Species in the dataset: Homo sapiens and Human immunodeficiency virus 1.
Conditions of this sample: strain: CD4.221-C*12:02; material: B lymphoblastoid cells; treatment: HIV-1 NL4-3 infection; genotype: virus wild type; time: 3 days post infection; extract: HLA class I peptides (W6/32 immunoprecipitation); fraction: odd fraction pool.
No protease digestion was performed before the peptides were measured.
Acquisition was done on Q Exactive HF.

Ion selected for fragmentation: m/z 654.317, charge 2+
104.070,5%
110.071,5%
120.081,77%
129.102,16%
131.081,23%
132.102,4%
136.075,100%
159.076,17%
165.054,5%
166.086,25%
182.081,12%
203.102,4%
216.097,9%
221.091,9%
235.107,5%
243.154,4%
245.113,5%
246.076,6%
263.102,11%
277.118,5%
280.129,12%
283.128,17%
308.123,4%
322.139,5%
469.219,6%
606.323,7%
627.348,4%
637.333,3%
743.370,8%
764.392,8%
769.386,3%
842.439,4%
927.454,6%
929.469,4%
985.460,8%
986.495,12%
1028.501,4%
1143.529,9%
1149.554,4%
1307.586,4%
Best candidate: SAYGSVKAYTNF
Estimated probability: 99%
Modified residues: none
Chemical formula: C60H86N14O19
Calculated monoisotopic mass: 1306.6194 Da
Explained intensity: 72%
Bond coverage: 9 of 11
Precursor neutral mass: 1306.619 Da
Matched peaks:
m/z 120.081: F immonium
m/z 131.081: a2
m/z 136.075: Y immonium
m/z 159.076: b2
m/z 166.086: y1
m/z 216.097: internal-TN
m/z 221.091: internal-YG
m/z 235.107: internal-AY
m/z 263.102: y2-17
m/z 280.129: y2
m/z 308.123: internal-YGS
m/z 322.139: b3
m/z 743.370: y6
m/z 764.392: b8
m/z 842.439: y7
m/z 927.454: b9
m/z 929.469: y8
m/z 986.495: y9
m/z 1028.501: b10
m/z 1149.554: y10